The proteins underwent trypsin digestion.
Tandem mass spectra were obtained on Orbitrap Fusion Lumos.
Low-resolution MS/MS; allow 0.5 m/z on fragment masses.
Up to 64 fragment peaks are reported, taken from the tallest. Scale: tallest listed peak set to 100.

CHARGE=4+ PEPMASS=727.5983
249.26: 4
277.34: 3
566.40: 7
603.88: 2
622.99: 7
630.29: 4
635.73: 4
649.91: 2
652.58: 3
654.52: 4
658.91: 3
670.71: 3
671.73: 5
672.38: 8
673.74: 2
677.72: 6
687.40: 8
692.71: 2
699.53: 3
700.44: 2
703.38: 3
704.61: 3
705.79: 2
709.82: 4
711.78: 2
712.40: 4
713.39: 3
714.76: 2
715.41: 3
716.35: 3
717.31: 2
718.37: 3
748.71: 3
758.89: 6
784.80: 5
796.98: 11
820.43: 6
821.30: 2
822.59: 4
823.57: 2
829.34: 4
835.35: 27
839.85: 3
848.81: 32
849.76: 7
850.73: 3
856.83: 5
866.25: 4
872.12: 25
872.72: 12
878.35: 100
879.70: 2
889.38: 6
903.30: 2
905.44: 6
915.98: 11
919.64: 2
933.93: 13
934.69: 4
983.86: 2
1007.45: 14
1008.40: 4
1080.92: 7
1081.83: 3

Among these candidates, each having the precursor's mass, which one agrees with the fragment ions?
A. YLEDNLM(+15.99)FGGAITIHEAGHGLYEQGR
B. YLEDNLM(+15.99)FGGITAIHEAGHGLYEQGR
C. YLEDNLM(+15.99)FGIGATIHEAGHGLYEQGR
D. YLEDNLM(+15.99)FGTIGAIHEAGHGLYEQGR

YLEDNLM(+15.99)FGIGATIHEAGHGLYEQGR, choice C. How many b and y ions does each candidate match? 16 for A, 15 for B, 18 for C and 15 for D.

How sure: near certain, 99%
Interpreted peaks:
- 848.81: y(16)(2+)
- 933.93: y(18)(2+)
- 1007.45: y(19)(2+)
- 249.26: a(2)
- 872.12: y(24)-H2O(3+) or y(24)-NH3(3+)